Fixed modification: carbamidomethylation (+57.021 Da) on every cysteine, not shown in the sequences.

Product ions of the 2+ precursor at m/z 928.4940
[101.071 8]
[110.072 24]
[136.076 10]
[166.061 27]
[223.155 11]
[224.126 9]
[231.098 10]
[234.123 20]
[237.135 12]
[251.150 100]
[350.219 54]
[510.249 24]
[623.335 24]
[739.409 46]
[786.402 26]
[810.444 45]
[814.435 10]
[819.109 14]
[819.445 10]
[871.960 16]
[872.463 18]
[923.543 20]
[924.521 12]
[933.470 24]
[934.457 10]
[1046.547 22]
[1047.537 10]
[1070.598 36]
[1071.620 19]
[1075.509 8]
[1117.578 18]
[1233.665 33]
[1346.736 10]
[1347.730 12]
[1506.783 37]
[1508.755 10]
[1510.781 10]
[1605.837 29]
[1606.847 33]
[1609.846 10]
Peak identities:
y7: 739.409
y8 +A: 810.444
y9 +I: 923.543
y10 +F: 1070.598
y11 +Y: 1233.665
y12 +L: 1346.736
y13 +C: 1506.783
y14 +V: 1605.837
y15²⁺ +H: 871.960
b2 +IH: 251.150
b3 +V: 350.219
b4 +C: 510.249
b5 +L: 623.335
b6 +Y: 786.402
b7 +F: 933.470
b8 +I: 1046.547
b9 +A: 1117.578
a2: 223.155
int. HV: 237.135
imm. H: 110.072
imm. Y: 136.076
y15²⁺ M+1: 872.463
y12 M+1: 1347.730
y14 M+1: 1606.847
Proposed sequence: IHVCLYFIAPTGHSLK [99%]
Elemental formula: C87H134N22O21S
Calculated mass: 1854.9815 Da
Precursor mass error: -4.3 ppm
Cleavages seen: 9 of 15
Protein match: Septin-6 (SEPTIN6, Q14141)
Residues whose order the peaks leave open: P10-K16

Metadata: The biological source of the sample is Homo sapiens. Conditions of this sample: strain: Jurkat; extract: K-GG peptide immunoprecipitation; method: SILAC triple labelling (light/medium/heavy), basic reversed-phase fractionation; fraction: basic reversed-phase fraction 4. Peptides were generated by digestion with trypsin. Frag. method: HCD.